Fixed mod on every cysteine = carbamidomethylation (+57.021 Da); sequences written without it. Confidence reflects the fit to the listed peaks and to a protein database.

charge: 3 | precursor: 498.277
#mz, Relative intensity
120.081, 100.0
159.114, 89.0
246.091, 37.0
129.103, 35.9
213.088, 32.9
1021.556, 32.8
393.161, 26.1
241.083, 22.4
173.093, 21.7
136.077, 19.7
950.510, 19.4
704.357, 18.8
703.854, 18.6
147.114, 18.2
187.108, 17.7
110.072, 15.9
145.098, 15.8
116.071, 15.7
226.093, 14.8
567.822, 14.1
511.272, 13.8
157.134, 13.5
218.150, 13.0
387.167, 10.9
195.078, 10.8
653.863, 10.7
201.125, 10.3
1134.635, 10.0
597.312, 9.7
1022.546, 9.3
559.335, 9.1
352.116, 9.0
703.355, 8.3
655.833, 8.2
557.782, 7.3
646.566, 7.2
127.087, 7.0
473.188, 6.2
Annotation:
- 147.114: y1+
- 559.335: y4+
- 950.510: y7+
- 1021.556: y8+
- 511.272: y8++
- 1134.635: y9+
- 567.822: y9++
- 653.863: y11++
- 187.108: b2+
- 129.103: y1-H2O+
- 159.114: a2+
- 136.077: immonium Y
Match: SVTAIADYIRQQK, high, 99%
Elemental formula: C65H109N19O21; Calculated monoisotopic mass: 1491.8045 Da; Matched intensity: 38%; Bond coverage: 6 of 12

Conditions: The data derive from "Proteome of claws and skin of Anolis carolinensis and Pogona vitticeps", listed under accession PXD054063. Species listed for the study: Anolis carolinensis and Pogona vitticeps. Sample details: material: back skin. Enzyme: trypsin. Acquisition: HCD on Orbitrap Exploris 480.